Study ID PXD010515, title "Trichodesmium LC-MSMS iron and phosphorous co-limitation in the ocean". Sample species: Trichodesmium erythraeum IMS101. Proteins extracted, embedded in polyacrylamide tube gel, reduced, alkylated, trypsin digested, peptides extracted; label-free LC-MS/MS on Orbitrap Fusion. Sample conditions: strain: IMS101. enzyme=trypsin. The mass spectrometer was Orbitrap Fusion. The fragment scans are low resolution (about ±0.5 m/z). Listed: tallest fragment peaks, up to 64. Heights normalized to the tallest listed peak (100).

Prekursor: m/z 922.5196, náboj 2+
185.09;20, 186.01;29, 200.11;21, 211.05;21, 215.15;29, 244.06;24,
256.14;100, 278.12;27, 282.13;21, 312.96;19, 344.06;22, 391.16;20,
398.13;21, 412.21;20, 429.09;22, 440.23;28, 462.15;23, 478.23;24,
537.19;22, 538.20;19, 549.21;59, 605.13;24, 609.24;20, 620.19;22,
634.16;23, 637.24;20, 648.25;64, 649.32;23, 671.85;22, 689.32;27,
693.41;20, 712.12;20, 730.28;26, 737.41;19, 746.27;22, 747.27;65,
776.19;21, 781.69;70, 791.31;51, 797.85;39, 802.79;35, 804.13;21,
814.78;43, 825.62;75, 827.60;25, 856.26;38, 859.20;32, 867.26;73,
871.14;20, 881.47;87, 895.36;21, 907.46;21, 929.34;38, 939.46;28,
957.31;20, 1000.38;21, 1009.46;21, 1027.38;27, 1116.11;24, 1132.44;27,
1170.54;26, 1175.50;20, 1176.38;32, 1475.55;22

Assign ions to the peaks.
256.14 = b3, 278.12 = y2, 391.16 = y3, 412.21 = a5, 440.23 = b5, 462.15 = y4, 549.21 = y5, 648.25 = y6, 649.32 = y6 iso1, 747.27 = y7, 1175.50 = y11

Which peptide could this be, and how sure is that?
AALLATQNSQVVVSALMK
How sure: almost certain

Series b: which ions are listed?
b3 and b5.

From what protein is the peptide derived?
Peptidase M48, Ste24p (Tery_1907, Q114B2), residues 185 to 202.